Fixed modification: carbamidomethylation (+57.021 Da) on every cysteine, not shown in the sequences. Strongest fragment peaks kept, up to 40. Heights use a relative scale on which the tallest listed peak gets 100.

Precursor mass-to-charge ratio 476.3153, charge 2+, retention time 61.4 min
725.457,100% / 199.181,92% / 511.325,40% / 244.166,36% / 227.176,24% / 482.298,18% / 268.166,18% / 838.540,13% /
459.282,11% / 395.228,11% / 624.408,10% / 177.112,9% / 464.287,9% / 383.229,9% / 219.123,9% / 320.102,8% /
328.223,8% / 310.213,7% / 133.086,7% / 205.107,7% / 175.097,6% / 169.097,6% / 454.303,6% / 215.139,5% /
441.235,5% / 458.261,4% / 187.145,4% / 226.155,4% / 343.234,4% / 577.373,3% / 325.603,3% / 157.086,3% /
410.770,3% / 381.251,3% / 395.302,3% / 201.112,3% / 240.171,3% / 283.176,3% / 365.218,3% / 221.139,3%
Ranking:
  IITLPAVPK (high, 99%)
PTMs: none
Calculated monoisotopic mass: 950.6165 Da
Mass error: -0.4 ppm
Ions assigned: PA internal at 169.097; IT-CO internal at 187.145; a(2) at 199.181; IT internal at 215.139; y(2)-H2O at 226.155; b(2) at 227.176; y(2) at 244.166; PAV internal at 268.166; b(3)-H2O at 310.213; b(3) at 328.223; y(3) at 343.234; PAVP internal at 365.218; LPAV internal at 381.251; TLPA internal at 383.229; y(8)-H2O^2 at 410.770; y(5) at 511.325; y(6) at 624.408; y(7) at 725.457; y(8) at 838.540

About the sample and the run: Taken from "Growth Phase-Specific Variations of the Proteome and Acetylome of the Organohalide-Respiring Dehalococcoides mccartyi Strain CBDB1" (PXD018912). The specimen is from Dehalococcoides mccartyi CBDB1. Recorded for this sample: strain: CBDB1; material: cells; medium: carbonate-buffered synthetic medium with acetate, hydrogen and 1,2,3-trichlorobenzene. Cleaved with trypsin.